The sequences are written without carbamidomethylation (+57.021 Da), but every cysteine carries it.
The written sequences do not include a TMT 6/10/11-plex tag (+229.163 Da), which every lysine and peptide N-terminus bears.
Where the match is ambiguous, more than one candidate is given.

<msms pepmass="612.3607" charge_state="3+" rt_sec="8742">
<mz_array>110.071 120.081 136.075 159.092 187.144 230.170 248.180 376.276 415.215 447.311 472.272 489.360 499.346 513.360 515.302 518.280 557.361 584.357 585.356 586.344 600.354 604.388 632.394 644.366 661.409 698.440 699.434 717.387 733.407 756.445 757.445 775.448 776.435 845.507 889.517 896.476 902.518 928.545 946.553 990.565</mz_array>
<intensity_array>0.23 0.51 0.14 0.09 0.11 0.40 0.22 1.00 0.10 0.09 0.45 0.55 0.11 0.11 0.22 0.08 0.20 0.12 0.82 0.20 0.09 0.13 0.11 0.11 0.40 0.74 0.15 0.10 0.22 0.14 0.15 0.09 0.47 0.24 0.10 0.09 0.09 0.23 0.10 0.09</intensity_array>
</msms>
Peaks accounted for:
120.081: imm(F)
230.170: cleaved tag
376.276: y1
472.272: b3
489.360: y2
557.361: a4
585.356: b4
604.388: y3
661.409: y4
698.440: b5
776.435: y5
845.507: b6
889.517: y6
928.545: b7-H2O
946.553: b7
990.565: y7
What it could be: {"AGNILFTLDGDIK": "99%"}
Modifications: only the fixed ones
Error: -0.2 ppm
Matched intensity: 67%
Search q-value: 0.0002
Observed mass: 1834.060 Da

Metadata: The sample was taken from Felis catus. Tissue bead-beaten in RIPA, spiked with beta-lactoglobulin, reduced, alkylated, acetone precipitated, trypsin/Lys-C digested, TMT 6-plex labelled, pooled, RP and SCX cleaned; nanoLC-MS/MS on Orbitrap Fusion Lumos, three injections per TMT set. The sample: material: kidney medulla. Protease for the digest: trypsin. Mass spectrometer: Orbitrap Fusion Lumos.